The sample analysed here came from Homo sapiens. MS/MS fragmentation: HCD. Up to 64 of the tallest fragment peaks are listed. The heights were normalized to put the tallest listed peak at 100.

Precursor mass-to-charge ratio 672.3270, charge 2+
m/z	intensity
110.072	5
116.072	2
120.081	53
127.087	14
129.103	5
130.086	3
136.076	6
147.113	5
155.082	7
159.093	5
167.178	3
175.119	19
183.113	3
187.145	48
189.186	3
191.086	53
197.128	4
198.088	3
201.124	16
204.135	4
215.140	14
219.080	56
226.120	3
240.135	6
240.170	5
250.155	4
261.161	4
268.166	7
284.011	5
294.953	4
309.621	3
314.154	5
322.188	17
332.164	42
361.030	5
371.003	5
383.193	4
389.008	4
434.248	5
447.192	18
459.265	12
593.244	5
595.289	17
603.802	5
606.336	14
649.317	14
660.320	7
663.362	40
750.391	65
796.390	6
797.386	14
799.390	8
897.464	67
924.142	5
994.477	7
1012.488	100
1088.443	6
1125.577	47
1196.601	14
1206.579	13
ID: M(ox)ALDFSGFGNLR
Confidence: 99%
Molecular formula: C59H90N16O18S
Bonds covered: 9 of 11
From protein: Transforming growth factor beta activator LRRC33 (NRROS, Q86YC3)
Position in protein: 528-539
Organism: Homo sapiens
Peak annotations:
110.072	5	?
116.072	2	?
120.081	53	F immonium
127.087	14	?
129.103	5	?
130.086	3	?
136.076	6	?
147.113	5	?
155.082	7	b2-CH4SO
159.093	5	?
167.178	3	?
175.119	19	y1
183.113	3	?
187.145	48	?
189.186	3	?
191.086	53	a2
197.128	4	?
198.088	3	?
201.124	16	?
204.135	4	?
215.140	14	?
219.080	56	b2
226.120	3	?
240.135	6	?
240.170	5	?
250.155	4	?
261.161	4	?
268.166	7	b3-CH4SO
284.011	5	?
294.953	4	?
309.621	3	?
314.154	5	b3-H2O
322.188	17	?
332.164	42	b3
361.030	5	?
371.003	5	?
383.193	4	b4-CH4SO
389.008	4	?
434.248	5	?
447.192	18	b4
459.265	12	y4
593.244	5	?
595.289	17	?
603.802	5	?
606.336	14	y5
649.317	14	?
660.320	7	?
663.362	40	y6
750.391	65	y7
796.390	6	?
797.386	14	?
799.390	8	?
897.464	67	y8
924.142	5	?
994.477	7	y9-H2O
1012.488	100	y9
1088.443	6	?
1125.577	47	y10
1196.601	14	y11
1206.579	13	?